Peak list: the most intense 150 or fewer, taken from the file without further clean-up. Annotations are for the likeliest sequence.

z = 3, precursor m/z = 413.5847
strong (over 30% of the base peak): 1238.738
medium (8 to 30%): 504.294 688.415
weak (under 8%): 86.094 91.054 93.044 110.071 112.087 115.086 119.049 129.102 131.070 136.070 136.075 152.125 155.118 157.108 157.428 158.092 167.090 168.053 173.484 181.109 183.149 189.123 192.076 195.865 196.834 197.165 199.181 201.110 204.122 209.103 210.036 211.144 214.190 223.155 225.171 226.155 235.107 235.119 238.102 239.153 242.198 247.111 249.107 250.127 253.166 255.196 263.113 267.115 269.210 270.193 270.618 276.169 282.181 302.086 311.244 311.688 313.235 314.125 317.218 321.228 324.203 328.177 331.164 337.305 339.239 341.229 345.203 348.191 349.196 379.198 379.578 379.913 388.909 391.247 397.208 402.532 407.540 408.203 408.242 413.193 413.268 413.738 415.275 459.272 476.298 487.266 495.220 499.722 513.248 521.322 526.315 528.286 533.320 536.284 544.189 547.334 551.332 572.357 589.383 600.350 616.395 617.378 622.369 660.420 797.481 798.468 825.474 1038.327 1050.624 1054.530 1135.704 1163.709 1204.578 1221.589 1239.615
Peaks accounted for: 189.123 [y2 +LG], 317.218 [y3 +K], 551.332 [y5 +HP], 276.169 [y5^2], 622.369 [y6 +A], 311.688 [y6^2], 270.193 [b2 +RL], 341.229 [b3 +A], 504.294 [b4 +Y], 617.378 [b5 +I], 688.415 [b6 +A], 825.474 [b7 +H], 1050.624 [b9 +PK], 1163.709 [b10 +L], 253.166 [b2-17], 324.203 [b3-17], 487.266 [b4-17], 600.350 [b5-17], 242.198 [a2], 313.235 [a3], 476.298 [a4], 589.383 [a5], 660.420 [a6], 797.481 [a7], 1135.704 [a10], 1238.738 [precursor], 339.239 [int. PKL], 348.191 [int. LAY], 110.071 [H immonium], 112.087 [R-17 immonium], 136.075 [Y immonium], 349.196 [int. LAY+i]
Match: RLAYIAHPKLG - 99%
Modifications: none
Chemical formula: C58H95N17O13
Precursor mass error: +2.2 ppm
Backbone bonds with an ion: 9 of 10
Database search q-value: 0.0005
Precursor neutral mass: 1237.732 Da

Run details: The origin of the sample is Homo sapiens. Sample details: run type: fraction series; strain: SK-N-MC expressing HLA-A*02:01; material: cells; health: Ewing sarcoma; treatment: untreated; extract: HLA class I peptides (bb7.2 immunoprecipitation); fraction: 8. No protease was used to prepare these peptides. Note that the instrument was Orbitrap Fusion.